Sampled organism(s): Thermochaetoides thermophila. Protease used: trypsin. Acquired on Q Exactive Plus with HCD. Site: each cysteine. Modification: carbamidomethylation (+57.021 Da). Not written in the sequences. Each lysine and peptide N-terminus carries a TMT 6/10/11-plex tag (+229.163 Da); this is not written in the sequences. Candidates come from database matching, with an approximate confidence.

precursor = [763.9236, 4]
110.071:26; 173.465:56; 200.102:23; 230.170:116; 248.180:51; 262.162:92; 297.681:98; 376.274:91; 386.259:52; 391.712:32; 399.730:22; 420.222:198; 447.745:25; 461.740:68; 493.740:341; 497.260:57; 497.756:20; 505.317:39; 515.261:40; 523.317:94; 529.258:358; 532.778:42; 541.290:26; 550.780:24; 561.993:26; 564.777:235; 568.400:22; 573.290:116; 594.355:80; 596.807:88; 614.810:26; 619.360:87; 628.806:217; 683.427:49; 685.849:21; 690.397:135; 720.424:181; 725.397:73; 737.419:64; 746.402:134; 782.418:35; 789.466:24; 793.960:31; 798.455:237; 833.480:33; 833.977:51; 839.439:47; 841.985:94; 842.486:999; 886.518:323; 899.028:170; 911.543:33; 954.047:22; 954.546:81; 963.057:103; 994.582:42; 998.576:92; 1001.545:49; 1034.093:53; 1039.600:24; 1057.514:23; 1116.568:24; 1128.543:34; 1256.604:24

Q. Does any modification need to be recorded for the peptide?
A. Yes (oxidation on M8).

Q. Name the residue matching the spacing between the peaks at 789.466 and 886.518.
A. The residue matching the gap of 97.052 is proline (P), residue mass 97.053.

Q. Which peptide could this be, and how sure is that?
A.
  GVHAMGGM[Oxidation]AAQIPIKDDPVANEK - 90%

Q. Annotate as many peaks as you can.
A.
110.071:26 [imm(H)]; 173.465:56 [unknown]; 200.102:23 [int. AQ]; 230.170:116 [intact tag]; 248.180:51 [unknown]; 262.162:92 [b3++]; 297.681:98 [b4++]; 376.274:91 [y1]; 386.259:52 [b2]; 391.712:32 [b6++]; 399.730:22 [unknown]; 420.222:198 [b7++]; 447.745:25 [unknown]; 461.740:68 [unknown]; 493.740:341 [b8++]; 497.260:57 [unknown]; 497.756:20 [unknown]; 505.317:39 [y2]; 515.261:40 [unknown]; 523.317:94 [b3]; 529.258:358 [b9++]; 532.778:42 [unknown]; 541.290:26 [unknown]; 550.780:24 [unknown]; 561.993:26 [y11+++]; 564.777:235 [b10++]; 568.400:22 [int. PIK]; 573.290:116 [unknown]; 594.355:80 [b4]; 596.807:88 [unknown]; 614.810:26 [unknown]; 619.360:87 [y3]; 628.806:217 [b11++]; 683.427:49 [int. PIKD]; 685.849:21 [unknown]; 690.397:135 [y4]; 720.424:181 [unknown]; 725.397:73 [b5]; 737.419:64 [y9++]; 746.402:134 [unknown]; 782.418:35 [b6]; 789.466:24 [y5]; 793.960:31 [y10++]; 798.455:237 [int. PIKDD]; 833.480:33 [y11-H2O++]; 833.977:51 [y11-NH3++]; 839.439:47 [b7]; 841.985:94 [unknown]; 842.486:999 [y11++]; 886.518:323 [y6]; 899.028:170 [y12++]; 911.543:33 [unknown]; 954.047:22 [y13-H2O++]; 954.546:81 [y13-NH3++]; 963.057:103 [y13++]; 994.582:42 [unknown]; 998.576:92 [y14++]; 1001.545:49 [y7]; 1034.093:53 [y15++]; 1039.600:24 [unknown]; 1057.514:23 [b9]; 1116.568:24 [y8]; 1128.543:34 [b10]; 1256.604:24 [b11]